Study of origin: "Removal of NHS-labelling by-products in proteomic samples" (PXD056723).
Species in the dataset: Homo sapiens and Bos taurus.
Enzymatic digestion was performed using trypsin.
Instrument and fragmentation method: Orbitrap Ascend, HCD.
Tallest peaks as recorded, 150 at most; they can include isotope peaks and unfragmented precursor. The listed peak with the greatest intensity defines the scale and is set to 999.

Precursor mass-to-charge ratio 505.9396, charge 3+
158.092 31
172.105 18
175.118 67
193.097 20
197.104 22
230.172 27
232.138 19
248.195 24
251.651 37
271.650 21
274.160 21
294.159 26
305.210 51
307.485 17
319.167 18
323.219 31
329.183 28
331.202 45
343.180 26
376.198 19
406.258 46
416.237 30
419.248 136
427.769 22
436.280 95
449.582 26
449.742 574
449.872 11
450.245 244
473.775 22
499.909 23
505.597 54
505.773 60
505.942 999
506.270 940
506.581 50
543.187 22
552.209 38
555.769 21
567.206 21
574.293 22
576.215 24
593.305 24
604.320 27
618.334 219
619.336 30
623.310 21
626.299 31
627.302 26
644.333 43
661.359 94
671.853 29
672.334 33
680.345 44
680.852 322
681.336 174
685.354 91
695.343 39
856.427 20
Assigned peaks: y1 +R 175.12; y2 +G 232.14; y3 +V 331.20; y6 +PQE 685.35; y6^2+ 343.18; y8^2+ +GR 449.74; b1 +[+304.2071]-T 406.26; b3 +PD 618.33; b5^2+ +GR 416.24; b8^2+ +PQE 593.31; y1-17 158.09; precursor^3+ 505.94; whole tag 305.21; y8^2+ M+1 450.25; b3 M+1 619.34
Best candidate: [+304.2071]-TPDGRPQEVGR (99%)
Modifications: a TMTpro tag on the N-terminus
Chemical formula: C57[13C]7H107N19[15N]2O21
Bond coverage: 6 of 10
From protein: Integrin alpha-5 (ITGA5, P08648)
Protein positions: 354-364
Precursor neutral mass: 1514.797 Da